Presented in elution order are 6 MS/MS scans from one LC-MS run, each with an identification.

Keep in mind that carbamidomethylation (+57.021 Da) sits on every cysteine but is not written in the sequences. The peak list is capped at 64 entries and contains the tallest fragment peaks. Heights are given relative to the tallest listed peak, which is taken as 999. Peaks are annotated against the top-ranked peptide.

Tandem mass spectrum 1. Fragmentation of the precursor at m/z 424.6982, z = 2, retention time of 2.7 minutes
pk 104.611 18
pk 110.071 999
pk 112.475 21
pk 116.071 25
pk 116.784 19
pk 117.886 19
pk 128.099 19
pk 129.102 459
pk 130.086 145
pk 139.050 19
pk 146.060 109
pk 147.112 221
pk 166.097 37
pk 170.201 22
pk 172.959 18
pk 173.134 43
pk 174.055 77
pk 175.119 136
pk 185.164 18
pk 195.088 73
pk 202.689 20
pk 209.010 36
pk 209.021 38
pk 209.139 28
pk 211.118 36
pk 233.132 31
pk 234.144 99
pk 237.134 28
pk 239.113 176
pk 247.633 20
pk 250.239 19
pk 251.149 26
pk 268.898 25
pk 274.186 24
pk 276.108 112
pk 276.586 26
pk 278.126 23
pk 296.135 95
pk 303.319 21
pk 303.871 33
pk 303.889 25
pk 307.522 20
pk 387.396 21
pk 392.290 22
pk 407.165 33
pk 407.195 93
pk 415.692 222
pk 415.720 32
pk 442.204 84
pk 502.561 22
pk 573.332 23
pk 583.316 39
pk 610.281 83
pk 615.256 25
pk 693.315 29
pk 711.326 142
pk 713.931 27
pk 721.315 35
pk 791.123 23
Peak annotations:
imm(H)	110.071
y1-H2O	129.102
y1-NH3	130.086
y1	147.112
a2	211.118
y2	234.144
b2	239.113
b3-H2O	278.126
b3	296.135
b4-H2O	407.165
y3-NH3	407.195
p-H2O++	415.692
y5	610.281
b5	615.256
y6-H2O	693.315
y6	711.326
Match: HTGEW(kyn)SK
Confidence in the match: fairly high
Calculated monoisotopic mass: 847.3824 Da; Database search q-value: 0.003; Protein's organism: Homo sapiens; Order taken from the database: E4-W5

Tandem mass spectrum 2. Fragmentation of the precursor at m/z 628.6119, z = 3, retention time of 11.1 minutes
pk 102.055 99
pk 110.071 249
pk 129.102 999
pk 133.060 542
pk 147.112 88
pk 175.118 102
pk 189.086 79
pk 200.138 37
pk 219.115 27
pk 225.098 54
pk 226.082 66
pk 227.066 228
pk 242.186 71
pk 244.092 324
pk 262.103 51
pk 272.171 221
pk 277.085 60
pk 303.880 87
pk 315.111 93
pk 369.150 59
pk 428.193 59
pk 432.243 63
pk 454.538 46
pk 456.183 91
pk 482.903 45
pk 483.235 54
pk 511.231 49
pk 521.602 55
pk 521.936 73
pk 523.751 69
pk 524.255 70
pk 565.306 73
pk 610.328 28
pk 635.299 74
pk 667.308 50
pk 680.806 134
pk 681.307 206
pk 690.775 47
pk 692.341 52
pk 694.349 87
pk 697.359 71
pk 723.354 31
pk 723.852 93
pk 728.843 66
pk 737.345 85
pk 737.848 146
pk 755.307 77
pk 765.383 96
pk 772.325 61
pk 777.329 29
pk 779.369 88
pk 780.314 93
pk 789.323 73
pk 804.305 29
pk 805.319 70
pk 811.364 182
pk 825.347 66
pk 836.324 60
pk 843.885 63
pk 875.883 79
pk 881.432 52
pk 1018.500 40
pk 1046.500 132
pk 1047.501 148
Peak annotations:
imm(E)	102.055
imm(H)	110.071
y1	133.060
b2	242.186
y2-H2O	244.092
y2	262.103
int. PGC	315.111
int. GSSH	369.150
int. PGCL	428.193
b10++	523.751
b10++ isotope	524.255
b6	610.328
b13++	680.806
b13++ isotope	681.307
b7	697.359
b14++	737.345
b14++ isotope	737.848
y7-CH4SO	772.325
y7	836.324
a10	1018.500
b10	1046.500
b10 isotope	1047.501
Match: LKGSSHSPDHPGCLM(ox)EN picked at isotope +2
Confidence in the match: high
Calculated monoisotopic mass: 1880.8145 Da; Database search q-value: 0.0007; Protein's organism: Homo sapiens; Order taken from the database: L1-K2, G3-H6, P8-H10, P11-C13

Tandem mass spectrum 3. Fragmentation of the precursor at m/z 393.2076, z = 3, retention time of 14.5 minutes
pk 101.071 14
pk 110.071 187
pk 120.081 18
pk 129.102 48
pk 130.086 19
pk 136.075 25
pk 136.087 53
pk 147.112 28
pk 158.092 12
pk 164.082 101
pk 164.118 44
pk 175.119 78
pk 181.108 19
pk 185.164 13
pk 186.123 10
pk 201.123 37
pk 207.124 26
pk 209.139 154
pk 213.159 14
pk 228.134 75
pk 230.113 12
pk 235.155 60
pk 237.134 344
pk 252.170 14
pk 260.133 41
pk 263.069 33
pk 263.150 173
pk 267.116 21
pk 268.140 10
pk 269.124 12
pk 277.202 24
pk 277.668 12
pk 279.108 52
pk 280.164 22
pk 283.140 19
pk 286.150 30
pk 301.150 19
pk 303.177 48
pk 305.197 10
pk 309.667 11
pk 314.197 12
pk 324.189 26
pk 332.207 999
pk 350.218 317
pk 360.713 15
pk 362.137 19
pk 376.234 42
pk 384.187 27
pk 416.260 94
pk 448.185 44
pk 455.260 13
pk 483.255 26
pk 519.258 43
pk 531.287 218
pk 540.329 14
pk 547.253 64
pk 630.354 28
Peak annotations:
imm(Q)	101.071
y1-NH3	158.092
y1	175.119
b2	186.123
b3-H2O	283.140
y2-NH3	286.150
b3	301.150
y2	303.177
b4-CH4SO	384.187
y3	416.260
b4	448.185
b5-CH4SO	483.255
a5	519.258
y4	531.287
b5	547.253
y5	630.354
Match: GKDM(ox)VVDIQR picked at isotope +1
Confidence in the match: high
Calculated monoisotopic mass: 1175.5969 Da; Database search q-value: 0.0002; Protein's organism: Homo sapiens; Order taken from the database: G1-K2

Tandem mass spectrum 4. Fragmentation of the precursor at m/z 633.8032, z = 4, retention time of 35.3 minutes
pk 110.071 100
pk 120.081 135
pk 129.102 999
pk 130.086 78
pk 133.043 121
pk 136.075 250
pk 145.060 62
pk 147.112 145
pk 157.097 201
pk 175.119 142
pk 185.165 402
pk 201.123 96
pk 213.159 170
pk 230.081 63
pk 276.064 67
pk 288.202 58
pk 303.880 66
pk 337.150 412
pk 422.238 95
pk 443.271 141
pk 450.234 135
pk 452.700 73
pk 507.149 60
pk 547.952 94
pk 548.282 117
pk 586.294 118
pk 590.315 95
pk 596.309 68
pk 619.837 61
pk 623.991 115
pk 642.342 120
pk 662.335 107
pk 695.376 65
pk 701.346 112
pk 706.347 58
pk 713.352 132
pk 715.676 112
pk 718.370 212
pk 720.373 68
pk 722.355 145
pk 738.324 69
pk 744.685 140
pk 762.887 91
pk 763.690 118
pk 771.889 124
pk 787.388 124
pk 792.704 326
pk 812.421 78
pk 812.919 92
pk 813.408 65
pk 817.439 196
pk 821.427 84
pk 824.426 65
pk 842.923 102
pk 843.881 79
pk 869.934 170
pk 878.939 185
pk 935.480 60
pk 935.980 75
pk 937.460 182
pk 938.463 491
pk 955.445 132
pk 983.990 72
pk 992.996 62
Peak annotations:
a2	129.102
imm(C(cam))	133.043
int. SG	145.060
b2	157.097
y1	175.119
int. CN(deam)	276.064
y2	288.202
y7++	443.271
y14+++	547.952
y14+++ isotope	548.282
y15+++	586.294
y16+++	623.991
y11++	642.342
y17+++	662.335
y12-H2O++	713.352
y18+++	715.676
y12++	722.355
y19+++	744.685
y13-H2O++	762.887
y20+++	763.690
y13++	771.889
y21+++	792.704
y14-H2O++	812.421
y14-NH3++	812.919
y14++	821.427
y15-H2O++	869.934
y15++	878.939
y16++	935.480
y16++ isotope	935.980
y17-H2O++	983.990
y17++	992.996
Match: GVSGSCN(deam)IDVVCPEGDGRRDIIR
Confidence in the match: fairly high
Calculated monoisotopic mass: 2531.1857 Da; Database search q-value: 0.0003; Protein's organism: Achromobacter lyticus; Order taken from the database: G1-V2, P13-D16, G17-I21

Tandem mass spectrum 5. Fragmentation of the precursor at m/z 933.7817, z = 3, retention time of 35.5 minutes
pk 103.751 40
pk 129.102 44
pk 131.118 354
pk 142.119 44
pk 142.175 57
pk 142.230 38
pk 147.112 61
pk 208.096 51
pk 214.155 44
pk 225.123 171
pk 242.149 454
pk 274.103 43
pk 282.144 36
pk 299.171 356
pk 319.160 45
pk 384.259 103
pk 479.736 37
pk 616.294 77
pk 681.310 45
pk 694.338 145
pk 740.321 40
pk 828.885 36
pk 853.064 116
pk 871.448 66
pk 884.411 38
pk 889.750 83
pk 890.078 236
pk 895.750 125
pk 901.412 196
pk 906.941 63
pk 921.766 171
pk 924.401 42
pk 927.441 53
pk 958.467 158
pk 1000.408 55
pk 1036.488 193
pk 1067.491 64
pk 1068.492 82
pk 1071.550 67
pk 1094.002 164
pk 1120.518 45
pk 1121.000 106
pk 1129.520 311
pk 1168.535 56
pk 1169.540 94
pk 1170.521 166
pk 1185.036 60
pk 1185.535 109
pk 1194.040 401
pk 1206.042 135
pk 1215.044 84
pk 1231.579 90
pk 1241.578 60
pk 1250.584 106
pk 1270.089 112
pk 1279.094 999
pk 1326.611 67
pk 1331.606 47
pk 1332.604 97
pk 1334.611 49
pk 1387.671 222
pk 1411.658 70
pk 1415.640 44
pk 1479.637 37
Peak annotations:
y1-H2O	129.102
y1	147.112
a2	214.155
b2-NH3	225.123
b2	242.149
b3-NH3	282.144
b3	299.171
y3	319.160
y10++	479.736
y12++	616.294
y14++	694.338
y17++	828.885
y25+++	853.064
y26+++	895.750
y18++	906.941
p-H2O+++	927.441
y10	958.467
y20++	1036.488
y11	1071.550
y21++	1094.002
y22-H2O++	1120.518
y22-NH3++	1121.000
y22++	1129.520
y23-H2O++	1185.036
y23-NH3++	1185.535
y23++	1194.040
y12	1231.579
y24-H2O++	1241.578
y24++	1250.584
y25-H2O++	1270.089
y25++	1279.094
b26++	1326.611
y26-NH3++	1334.611
y14	1387.671
b13	1411.658
Match: LQGLEADCVRGPDGVCLSGGRGPQGDK picked at isotope +1
Confidence in the match: high
Calculated monoisotopic mass: 2797.3236 Da; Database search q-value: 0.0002; Protein's organism: Homo sapiens; Order taken from the database: C8-V9, G11-D13, G14-V15, S18-Q24, G25-D26

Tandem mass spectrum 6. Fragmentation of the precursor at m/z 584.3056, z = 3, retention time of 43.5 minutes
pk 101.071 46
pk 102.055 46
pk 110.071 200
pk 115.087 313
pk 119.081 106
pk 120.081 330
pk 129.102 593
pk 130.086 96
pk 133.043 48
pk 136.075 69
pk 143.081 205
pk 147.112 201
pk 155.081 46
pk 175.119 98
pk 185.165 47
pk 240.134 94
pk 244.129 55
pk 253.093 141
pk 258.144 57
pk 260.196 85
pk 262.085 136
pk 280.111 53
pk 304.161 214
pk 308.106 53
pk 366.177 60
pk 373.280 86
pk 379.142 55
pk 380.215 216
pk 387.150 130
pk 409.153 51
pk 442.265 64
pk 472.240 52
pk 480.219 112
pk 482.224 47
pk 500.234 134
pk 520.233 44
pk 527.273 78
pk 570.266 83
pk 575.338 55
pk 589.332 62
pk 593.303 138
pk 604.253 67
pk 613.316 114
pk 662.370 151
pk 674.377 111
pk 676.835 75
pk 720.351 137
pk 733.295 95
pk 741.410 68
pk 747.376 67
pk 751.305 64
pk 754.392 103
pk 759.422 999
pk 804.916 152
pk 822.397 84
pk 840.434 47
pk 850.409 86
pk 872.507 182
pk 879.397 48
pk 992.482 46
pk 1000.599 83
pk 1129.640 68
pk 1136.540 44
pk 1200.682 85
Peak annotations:
imm(E)	102.055
a2	115.087
imm(F)	120.081
y1-H2O	129.102
y1-NH3	130.086
imm(C(cam))	133.043
b2	143.081
y1	147.112
int. EK-H2O	240.134
b3	244.129
int. EK	258.144
y2	260.196
int. TC	262.085
int. CF-CO	280.111
int. CF	308.106
y3	373.280
int. CFA	379.142
y7++	380.215
int. PSSN(deam)	387.150
int. TCF	409.153
int. AEKL	442.265
int. PSSN(deam)L	500.234
y5	575.338
b6-H2O	604.253
int. PSSN(deam)LL	613.316
y6	662.370
y12++	674.377
b7-H2O	733.295
y7-H2O	741.410
b7	751.305
y13++	754.392
y7	759.422
y14++	804.916
y15++	840.434
y8	872.507
b8	879.397
b9	992.482
y9	1000.599
y10	1129.640
y11	1200.682
Match: AATCFAEKLPSSN(deam)LLK
Confidence in the match: high
Calculated monoisotopic mass: 1749.8971 Da; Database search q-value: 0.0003; Protein's organism: Homo sapiens; Order taken from the database: S12-N13

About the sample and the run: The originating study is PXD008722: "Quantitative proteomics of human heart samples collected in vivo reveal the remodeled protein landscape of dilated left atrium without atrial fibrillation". Taxon: Homo sapiens. Sample conditions: material: right atrium biopsy; clinical group: mitral valve regurgitation; fraction: 11. Digestion enzyme: trypsin. Run on Q Exactive, fragmented with HCD.